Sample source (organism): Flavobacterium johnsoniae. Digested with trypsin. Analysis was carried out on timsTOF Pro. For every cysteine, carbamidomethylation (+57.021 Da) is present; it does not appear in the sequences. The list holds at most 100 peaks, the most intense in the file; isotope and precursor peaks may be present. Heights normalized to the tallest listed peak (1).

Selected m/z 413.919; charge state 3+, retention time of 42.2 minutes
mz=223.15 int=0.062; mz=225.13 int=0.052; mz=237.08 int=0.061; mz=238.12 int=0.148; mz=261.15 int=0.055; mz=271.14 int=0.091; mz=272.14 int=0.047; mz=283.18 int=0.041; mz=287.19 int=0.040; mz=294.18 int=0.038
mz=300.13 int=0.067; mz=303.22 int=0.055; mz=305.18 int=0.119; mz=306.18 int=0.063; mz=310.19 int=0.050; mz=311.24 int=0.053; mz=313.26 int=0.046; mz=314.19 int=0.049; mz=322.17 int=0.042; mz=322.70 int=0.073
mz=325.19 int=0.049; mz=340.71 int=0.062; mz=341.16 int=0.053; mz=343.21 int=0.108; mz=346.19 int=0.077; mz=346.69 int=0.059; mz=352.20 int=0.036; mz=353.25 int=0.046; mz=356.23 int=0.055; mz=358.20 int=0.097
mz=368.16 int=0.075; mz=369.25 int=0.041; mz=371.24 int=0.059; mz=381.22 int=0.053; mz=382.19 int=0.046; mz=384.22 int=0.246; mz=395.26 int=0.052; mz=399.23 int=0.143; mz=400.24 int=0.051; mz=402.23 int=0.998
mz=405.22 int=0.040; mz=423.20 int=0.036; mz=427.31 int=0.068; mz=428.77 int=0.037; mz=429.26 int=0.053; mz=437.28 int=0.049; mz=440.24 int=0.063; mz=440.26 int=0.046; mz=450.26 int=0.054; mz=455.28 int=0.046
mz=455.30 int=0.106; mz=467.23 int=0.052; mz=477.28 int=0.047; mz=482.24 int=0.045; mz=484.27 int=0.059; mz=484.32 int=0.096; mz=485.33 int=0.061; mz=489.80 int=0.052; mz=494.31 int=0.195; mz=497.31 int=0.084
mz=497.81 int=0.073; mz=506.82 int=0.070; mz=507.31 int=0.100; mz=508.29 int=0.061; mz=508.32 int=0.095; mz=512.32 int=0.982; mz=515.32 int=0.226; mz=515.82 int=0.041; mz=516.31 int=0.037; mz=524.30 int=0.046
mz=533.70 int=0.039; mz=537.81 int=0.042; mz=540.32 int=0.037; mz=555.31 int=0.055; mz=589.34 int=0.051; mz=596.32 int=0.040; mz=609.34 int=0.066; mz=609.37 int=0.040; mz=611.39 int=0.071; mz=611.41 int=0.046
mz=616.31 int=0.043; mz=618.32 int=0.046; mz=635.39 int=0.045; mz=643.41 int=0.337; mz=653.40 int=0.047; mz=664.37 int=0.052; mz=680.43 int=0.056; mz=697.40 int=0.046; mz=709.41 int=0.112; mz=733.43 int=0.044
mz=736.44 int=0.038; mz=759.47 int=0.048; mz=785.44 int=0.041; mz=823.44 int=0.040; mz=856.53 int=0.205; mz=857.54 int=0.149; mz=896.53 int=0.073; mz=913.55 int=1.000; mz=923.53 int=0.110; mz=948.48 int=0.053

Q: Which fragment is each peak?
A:
ion	m/z
y3	305.18
y4	402.23
y5	515.32
y6	643.41
y9	856.53
y9++	428.77
y10	913.55
y11++	506.82
b4	384.22
y5-H2O	497.31
y10-NH3	896.53
y11-H2O++	497.81
y12-NH3++	555.31
internal NVG	271.14
y9 isotope	857.54

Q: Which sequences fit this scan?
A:
1. LNVGGGVKIPTGK	0.90
2. VNIGGGVKIPTGK	0.10

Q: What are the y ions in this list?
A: y3, y4, y5, y6, y9, y10 and y11.

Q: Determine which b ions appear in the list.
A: b4.

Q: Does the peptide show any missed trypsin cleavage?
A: 1 (after K8).